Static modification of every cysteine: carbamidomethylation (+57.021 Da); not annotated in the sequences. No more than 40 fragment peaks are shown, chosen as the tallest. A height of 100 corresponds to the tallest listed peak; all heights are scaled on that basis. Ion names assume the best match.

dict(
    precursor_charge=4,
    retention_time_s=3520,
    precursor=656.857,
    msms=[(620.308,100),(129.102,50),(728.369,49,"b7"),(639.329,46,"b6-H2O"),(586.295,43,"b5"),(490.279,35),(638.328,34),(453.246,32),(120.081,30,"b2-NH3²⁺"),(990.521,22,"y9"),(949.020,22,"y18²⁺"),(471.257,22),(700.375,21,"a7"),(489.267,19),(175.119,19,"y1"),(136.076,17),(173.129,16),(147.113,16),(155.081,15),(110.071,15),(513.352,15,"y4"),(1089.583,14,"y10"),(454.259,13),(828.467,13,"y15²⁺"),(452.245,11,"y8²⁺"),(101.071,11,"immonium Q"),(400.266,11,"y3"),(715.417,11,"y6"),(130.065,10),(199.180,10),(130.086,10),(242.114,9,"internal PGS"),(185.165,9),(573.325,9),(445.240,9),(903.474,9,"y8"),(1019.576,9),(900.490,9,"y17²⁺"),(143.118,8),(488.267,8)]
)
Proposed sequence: RVSQDAAPGSPLDKLVSSTSDLPKR
Conf.: strong
Calculated monoisotopic mass: 2623.3929 Da
Intensity explained: 44%
Bond coverage: 11 of 24
Species: Homo sapiens
Order not fixed by the main ion series: R1-D5, G9-S10, P11-L15, S18-T19, S20-D21, P23-K24

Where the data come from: organism=Homo sapiens. The sample: material: liver tissue; method: LC-MS/MS, Q Exactive HF. Fragmentation = HCD.